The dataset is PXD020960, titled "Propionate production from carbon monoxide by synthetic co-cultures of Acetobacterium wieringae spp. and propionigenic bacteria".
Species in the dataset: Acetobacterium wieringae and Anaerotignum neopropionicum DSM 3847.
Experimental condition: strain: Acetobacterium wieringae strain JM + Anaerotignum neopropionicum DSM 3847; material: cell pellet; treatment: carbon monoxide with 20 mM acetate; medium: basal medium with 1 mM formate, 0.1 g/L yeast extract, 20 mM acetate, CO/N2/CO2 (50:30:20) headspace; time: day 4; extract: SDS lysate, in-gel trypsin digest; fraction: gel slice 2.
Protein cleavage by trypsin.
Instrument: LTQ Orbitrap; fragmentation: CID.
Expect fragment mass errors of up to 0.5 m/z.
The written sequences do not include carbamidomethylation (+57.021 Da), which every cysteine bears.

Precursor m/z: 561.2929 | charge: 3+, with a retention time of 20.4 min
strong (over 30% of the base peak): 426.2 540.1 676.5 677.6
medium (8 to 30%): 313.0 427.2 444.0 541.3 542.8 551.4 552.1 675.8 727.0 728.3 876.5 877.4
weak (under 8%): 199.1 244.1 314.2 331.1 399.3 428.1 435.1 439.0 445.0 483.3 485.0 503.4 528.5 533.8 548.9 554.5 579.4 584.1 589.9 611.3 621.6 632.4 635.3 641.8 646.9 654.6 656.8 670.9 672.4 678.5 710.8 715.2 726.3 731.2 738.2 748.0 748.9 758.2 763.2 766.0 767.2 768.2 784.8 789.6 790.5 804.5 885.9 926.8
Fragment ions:
- y(4), 503.4
- y(5), 632.4
- y(13)^2, 728.3
Putative IDs:
#1 IIGEHQAAMVEINEK 90%
Modified residues: none | Molecular formula: C72H120N20O24S | Monoisotopic mass: 1680.8505 Da | Measured neutral mass: 1680.857 Da